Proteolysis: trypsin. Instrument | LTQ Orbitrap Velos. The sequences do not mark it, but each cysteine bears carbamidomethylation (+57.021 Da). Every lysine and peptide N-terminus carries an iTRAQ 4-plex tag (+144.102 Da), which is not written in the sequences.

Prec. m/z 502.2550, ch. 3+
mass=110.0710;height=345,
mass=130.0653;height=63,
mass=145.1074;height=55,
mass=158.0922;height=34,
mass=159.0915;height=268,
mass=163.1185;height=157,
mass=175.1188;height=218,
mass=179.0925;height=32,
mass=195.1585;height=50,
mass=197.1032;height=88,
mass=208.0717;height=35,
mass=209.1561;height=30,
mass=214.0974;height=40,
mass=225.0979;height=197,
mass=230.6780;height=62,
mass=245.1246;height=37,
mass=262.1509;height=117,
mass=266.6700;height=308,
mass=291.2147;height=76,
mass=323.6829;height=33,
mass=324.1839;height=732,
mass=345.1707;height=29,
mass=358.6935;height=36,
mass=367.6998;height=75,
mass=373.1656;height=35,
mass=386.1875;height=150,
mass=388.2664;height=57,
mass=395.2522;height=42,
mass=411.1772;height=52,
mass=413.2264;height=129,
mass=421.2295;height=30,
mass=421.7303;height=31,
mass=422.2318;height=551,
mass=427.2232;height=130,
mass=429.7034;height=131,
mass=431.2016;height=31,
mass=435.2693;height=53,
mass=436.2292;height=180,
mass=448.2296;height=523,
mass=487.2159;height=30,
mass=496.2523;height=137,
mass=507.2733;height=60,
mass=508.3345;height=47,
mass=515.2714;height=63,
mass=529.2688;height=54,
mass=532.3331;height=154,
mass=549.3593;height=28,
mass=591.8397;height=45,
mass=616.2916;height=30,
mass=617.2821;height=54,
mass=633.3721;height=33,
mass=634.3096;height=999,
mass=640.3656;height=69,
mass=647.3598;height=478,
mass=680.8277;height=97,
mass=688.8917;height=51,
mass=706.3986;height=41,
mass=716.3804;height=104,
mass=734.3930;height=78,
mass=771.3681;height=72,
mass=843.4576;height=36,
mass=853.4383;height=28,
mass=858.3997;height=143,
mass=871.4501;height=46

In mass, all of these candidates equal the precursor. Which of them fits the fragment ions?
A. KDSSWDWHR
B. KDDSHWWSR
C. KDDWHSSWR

The answer is B. Matched fragment ions of the b and y series: 6 for A, 19 for B and 11 for C.

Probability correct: 99%
Fragment assignments: 175.1188 [y1] | 262.1509 [y2] | 448.2296 [y3] | 634.3096 [y4] | 771.3681 [y5] | 386.1875 [y5++] | 858.3997 [y6] | 429.7034 [y6++] | 487.2159 [y7++] | 209.1561 [b1++] | 532.3331 [b2] | 266.6700 [b2++] | 647.3598 [b3] | 324.1839 [b3++] | 734.3930 [b4] | 367.6998 [b4++] | 871.4501 [b5] | 436.2292 [b5++] | 529.2688 [b6++] | 158.0922 [y1-NH3] | 245.1246 [y2-NH3] | 431.2016 [y3-NH3] | 616.2916 [y4-H2O] | 617.2821 [y4-NH3] | 716.3804 [b4-H2O] | 358.6935 [b4-H2O++] | 853.4383 [b5-H2O] | 427.2232 [b5-H2O++] | 706.3986 [a4] | 843.4576 [a5] | 496.2523 [precursor-H2O+++] | 197.1032 [int SH-CO] | 225.0979 [int SH] | 345.1707 [int WW-CO] | 373.1656 [int WW] | 411.1772 [int SHW] | 110.0710 [imm(H)] | 159.0915 [imm(W)] | 145.1074 [intact tag]